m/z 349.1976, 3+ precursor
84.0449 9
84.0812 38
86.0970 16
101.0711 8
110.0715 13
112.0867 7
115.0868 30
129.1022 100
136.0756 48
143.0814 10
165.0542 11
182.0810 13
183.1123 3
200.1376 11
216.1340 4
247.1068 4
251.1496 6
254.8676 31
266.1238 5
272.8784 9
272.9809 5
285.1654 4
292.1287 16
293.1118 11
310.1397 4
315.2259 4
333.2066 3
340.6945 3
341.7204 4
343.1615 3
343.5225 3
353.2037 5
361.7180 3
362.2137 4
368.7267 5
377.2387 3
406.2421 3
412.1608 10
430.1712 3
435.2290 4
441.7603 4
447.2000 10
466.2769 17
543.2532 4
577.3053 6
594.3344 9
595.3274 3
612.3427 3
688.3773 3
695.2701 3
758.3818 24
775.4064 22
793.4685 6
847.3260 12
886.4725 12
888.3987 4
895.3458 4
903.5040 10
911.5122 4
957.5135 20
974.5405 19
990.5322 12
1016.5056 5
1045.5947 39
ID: AAKSKIHQY, probability 0.99
PTMs: none | Formula: C47H76N14O13 | Error: -0.6 ppm | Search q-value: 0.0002 | Protein: CCR4-NOT transcription complex subunit 10 (CNOT10, Q9H9A5) | Location: 213-221 | Protein's organism: Homo sapiens | Observed mass: 1044.571 Da
Ion assignments:
182.0810  y1
310.1397  y2
447.2000  y3
688.3773  y5
775.4064  y6
903.5040  y7
974.5405  y8
143.0814  b2
368.7267  b7++
292.1287  y2-H2O
293.1118  y2-NH3
430.1712  y3-NH3
543.2532  y4-NH3
758.3818  y6-NH3
886.4725  y7-NH3
957.5135  y8-NH3
115.0868  a2
343.5225  prec-NH3+++
466.2769  SKIH internal
84.0449  Imm-Q-NH3
84.0812  Imm-K-NH3
86.0970  Imm-L/I
101.0711  Imm-Q
110.0715  Imm-H
136.0756  Imm-Y

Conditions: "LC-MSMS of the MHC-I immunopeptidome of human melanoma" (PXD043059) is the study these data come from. The specimen is from Homo sapiens. There was no protease digestion in this experiment. The instrument used was orbitrap.